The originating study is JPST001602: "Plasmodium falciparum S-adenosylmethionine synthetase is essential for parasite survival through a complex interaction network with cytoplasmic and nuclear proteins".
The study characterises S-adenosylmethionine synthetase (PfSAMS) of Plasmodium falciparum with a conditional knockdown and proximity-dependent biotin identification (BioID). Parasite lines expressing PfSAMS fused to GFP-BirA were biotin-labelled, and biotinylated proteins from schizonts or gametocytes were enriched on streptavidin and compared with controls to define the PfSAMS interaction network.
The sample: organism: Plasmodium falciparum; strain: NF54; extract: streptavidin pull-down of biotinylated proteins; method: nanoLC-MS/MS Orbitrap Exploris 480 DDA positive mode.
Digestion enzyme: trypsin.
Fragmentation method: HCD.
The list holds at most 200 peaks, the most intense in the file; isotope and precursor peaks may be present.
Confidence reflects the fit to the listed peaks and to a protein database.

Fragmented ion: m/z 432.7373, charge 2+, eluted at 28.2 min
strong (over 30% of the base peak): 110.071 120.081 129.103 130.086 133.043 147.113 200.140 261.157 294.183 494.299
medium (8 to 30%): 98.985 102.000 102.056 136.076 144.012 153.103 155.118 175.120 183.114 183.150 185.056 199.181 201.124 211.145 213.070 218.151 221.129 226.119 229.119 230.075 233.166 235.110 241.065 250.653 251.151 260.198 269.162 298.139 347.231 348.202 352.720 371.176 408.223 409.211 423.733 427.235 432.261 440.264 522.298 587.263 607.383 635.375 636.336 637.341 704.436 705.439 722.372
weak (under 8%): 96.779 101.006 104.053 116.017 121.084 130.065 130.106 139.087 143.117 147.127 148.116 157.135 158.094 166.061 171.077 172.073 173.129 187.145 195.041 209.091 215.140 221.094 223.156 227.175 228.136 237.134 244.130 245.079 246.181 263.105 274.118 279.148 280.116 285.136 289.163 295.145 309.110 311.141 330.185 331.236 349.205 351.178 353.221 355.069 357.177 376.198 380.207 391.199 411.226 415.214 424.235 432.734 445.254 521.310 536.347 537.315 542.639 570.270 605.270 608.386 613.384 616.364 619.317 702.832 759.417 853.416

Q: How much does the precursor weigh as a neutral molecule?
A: It is 863.460 Da, since (m/z − 1.00728) × 2 gives that value.

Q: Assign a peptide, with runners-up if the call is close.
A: C(+57.02)PIFSIK (0.99)

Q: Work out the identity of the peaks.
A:
* 147.113 = y1+
* 260.198 = y2+
* 347.231 = y3+
* 494.299 = y4+
* 607.383 = y5+
* 704.436 = y6+
* 352.720 = y6++
* 371.176 = b3+
* 129.103 = y1-H2O+
* 130.086 = y1-NH3+
* 587.263 = b5-H2O+
* 133.043 = a1+
* 423.733 = parent-H2O++
* 432.734 = parent++
* 120.081 = immonium F
* 121.084 = immonium F 13C
* 130.106 = y1-H2O+ 13C
* 148.116 = y1+ 13C
* 353.221 = y6++ 13C
* 424.235 = parent-H2O++ 13C
* 608.386 = y5+ 13C
* 705.439 = y6+ 13C

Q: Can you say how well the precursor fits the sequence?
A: The error is +2.9 ppm relative to the theoretical m/z of 432.7360.

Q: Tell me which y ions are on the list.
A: y1, y2, y3, y4, y5 and y6.